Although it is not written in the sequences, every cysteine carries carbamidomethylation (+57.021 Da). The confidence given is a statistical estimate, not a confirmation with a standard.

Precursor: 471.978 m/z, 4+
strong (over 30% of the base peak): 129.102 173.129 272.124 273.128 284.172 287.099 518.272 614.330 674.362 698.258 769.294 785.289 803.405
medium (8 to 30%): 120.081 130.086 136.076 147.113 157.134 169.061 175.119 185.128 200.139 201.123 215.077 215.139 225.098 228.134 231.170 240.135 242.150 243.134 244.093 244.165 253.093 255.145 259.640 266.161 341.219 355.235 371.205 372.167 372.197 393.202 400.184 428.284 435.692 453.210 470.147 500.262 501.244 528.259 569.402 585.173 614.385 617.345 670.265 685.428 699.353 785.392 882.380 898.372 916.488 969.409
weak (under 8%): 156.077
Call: SLDHCGDLALEGVFSHK, probability 0.99
Protein match: NLR family CARD domain-containing protein 4 (NLRC4, Q9NPP4)
Residues: 389-405
Protein's organism: Homo sapiens
Interpreted peaks:
* 147.113 = y1
* 284.172 = y2
* 371.205 = y3
* 518.272 = y4
* 259.640 = y4^2
* 617.345 = y5
* 674.362 = y6
* 803.405 = y7
* 916.488 = y8
* 201.123 = b2
* 453.210 = b4
* 670.265 = b6
* 785.289 = b7
* 898.372 = b8
* 969.409 = b9
* 129.102 = y1-H2O
* 130.086 = y1-NH3
* 266.161 = y2-H2O
* 500.262 = y4-H2O
* 501.244 = y4-NH3
* 393.202 = y7-H2O^2
* 173.129 = a2
* 157.134 = internal LA-CO
* 185.128 = internal LA
* 215.139 = internal LE-CO
* 225.098 = internal SH
* 243.134 = internal LE
* 253.093 = internal DH
* 372.167 = internal FSH
* 470.147 = internal DHCG
* 120.081 = immonium F

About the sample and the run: Sample species: Homo sapiens. Experimental condition: clinical group: histologically normal; time: adult; material: monocytes; extract: basic reversed-phase peptide fractionation; method: basic reversed-phase fractionation, LTQ Orbitrap Elite; fraction: 11. Digestion protease: trypsin. The technique used to fragment the peptides was HCD.